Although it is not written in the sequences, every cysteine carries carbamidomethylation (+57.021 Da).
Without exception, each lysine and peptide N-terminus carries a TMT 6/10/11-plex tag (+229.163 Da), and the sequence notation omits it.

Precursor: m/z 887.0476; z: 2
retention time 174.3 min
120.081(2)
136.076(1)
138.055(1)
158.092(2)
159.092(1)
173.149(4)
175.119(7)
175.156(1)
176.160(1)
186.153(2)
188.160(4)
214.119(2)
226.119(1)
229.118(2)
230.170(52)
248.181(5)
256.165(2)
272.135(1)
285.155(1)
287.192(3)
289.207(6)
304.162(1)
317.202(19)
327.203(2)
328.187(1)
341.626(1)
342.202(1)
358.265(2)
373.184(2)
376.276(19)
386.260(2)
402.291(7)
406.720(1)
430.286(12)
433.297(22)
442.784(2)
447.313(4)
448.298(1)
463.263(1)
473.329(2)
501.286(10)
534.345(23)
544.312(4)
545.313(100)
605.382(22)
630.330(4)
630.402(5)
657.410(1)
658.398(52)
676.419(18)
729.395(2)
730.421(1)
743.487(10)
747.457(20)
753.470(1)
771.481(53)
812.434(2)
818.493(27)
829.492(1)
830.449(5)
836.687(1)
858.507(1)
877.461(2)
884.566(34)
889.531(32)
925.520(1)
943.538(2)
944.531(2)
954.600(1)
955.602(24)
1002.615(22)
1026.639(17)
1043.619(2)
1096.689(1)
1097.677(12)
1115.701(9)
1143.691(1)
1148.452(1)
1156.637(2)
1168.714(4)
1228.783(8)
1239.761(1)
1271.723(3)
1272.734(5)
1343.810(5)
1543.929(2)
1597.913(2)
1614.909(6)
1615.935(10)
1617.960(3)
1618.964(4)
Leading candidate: SLDLLLAAAAATGK
Confidence: 99%
Modified residues: only the fixed ones | Molecular formula: C74[13C]8H143N17[15N]2O23 | Theoretical neutral mass: 1772.0813 Da | Explained intensity: 82% | Bond coverage: 13 of 13 | Protein match: Mediator of RNA polymerase II transcription subunit 24 (MED24, O75448) | Organism: Homo sapiens | Precursor neutral mass: 1772.081 Da | Order taken from the database: none
Fragment assignments: 376.276 [y1], 433.297 [y2], 534.345 [y3], 605.382 [y4], 676.419 [y5], 747.457 [y6], 818.493 [y7], 889.531 [y8], 1002.615 [y9], 1115.701 [y10], 1228.783 [y11], 1343.810 [y12], 317.202 [b1], 430.286 [b2], 545.313 [b3], 658.398 [b4], 771.481 [b5], 884.566 [b6], 955.602 [b7], 1026.639 [b8], 1097.677 [b9], 1168.714 [b10], 1239.761 [b11], 358.265 [y1-H2O], 753.470 [b5-H2O], 289.207 [a1], 402.291 [a2], 630.402 [a4], 743.487 [a5], 214.119 [AAA internal], 229.118 [LD internal], 256.165 [LAA internal], 285.155 [AAAA internal], 327.203 [LAAA internal], 342.202 [LDL internal], 230.170 [intact tag]

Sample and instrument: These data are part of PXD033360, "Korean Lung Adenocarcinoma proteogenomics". Organism(s): Homo sapiens. The sample: material: lung tissue; clinical group: never-smoker lung adenocarcinoma without EGFR or ALK alteration; extract: tryptic peptides, high-pH reversed-phase fraction, global proteome; fraction: 3. Peptides were produced with trypsin as the protease. Instrument and fragmentation method: Q Exactive, HCD.